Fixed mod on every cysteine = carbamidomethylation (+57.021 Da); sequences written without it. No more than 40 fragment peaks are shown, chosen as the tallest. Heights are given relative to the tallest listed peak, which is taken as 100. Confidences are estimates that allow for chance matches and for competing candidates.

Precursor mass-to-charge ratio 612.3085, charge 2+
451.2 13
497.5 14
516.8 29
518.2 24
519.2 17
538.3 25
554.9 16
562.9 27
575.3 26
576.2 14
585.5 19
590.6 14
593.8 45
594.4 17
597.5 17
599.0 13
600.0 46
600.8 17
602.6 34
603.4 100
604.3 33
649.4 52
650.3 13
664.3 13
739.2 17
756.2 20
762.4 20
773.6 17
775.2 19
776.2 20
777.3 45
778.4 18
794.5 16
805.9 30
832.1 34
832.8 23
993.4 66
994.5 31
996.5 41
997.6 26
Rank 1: VMSEINVEFR
P(correct): 0.99
Calculated mass: 1222.6016 Da
Error: +0.7 ppm
Explained intensity: 30%
Protein's organism: Ceratopteris richardii
Neutral mass: 1222.602 Da
Residues the ladder does not order: S3-E4, N6-V7, E8-R10
Fragment annotation: y3 +EFR (451.2); y5 +NV (664.3); y6 +I (777.3); y8 +SE (993.4); y8++ (497.5); y9++ +M (562.9); precursor-H2O++ (603.4); y6 13C (778.4); y8 13C (994.5)

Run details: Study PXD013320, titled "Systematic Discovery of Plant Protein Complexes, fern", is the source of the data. The sample was obtained from Ceratopteris richardii. Experimental condition: run type: fraction series; material: frond extract; extract: native extract, size exclusion chromatography. Digested with trypsin. MS instrument: Orbitrap Fusion. The fragment scans are low resolution (about ±0.5 m/z).